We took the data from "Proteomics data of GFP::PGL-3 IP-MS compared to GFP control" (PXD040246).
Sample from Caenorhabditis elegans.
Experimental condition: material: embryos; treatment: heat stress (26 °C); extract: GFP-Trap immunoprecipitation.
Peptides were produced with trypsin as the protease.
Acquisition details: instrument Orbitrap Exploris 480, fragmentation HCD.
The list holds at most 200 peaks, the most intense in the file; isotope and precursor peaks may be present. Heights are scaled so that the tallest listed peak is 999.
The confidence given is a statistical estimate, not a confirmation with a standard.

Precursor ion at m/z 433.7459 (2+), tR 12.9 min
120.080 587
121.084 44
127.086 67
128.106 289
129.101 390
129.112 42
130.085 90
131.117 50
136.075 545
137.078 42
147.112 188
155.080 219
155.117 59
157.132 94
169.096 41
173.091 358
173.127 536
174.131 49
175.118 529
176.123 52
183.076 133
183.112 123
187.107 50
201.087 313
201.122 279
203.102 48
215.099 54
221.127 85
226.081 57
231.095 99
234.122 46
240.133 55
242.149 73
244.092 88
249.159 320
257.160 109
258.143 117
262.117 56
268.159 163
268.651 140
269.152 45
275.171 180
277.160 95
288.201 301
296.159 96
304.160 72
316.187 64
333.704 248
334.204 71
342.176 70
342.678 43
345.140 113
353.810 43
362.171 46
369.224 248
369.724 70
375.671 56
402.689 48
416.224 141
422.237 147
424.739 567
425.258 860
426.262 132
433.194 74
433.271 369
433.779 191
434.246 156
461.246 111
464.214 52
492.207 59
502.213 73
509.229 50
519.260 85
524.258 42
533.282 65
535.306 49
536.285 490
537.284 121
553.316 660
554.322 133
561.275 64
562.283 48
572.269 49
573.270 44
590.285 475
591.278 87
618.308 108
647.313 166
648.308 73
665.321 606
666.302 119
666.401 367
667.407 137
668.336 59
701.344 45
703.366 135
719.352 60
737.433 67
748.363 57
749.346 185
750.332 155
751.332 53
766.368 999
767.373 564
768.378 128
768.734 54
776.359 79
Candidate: EALQHLR [0.99]
PTMs: none; Formula: C37H63N13O11; Precursor error: +0.3 ppm; Intensity explained: 35%; Backbone bonds with an ion: 6 of 6; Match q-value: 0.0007; From protein: E3 ubiquitin-protein ligase kcmf-1 (kcmf-1, P34664); Location: 466-472; Taxon: Caenorhabditis elegans
Matched peaks: 425.258 y3 | 553.316 y4 | 424.739 parent-H2O++ | 175.118 y1 | 536.285 y4-NH3 | 666.401 y5 | 173.091 a2 | 201.087 b2 | 288.201 y2 | 369.224 y6++ | 333.704 y5++ | 268.651 y4-NH3++ | 667.407 y5 M+1 | 183.076 b2-H2O | 554.322 y4 M+1 | 426.262 y3 M+1 | 537.284 y4-NH3 M+1 | 296.159 b3-H2O | 277.160 y4++ | 334.204 y5++ M+1 | 369.724 y6++ M+1 | 737.433 y6 | 561.275 b5-H2O | 176.123 y1 M+1 | 535.306 y4-H2O | 562.283 b5-H2O M+1 | 269.152 y4-NH3++ M+1 | 129.112 imm. R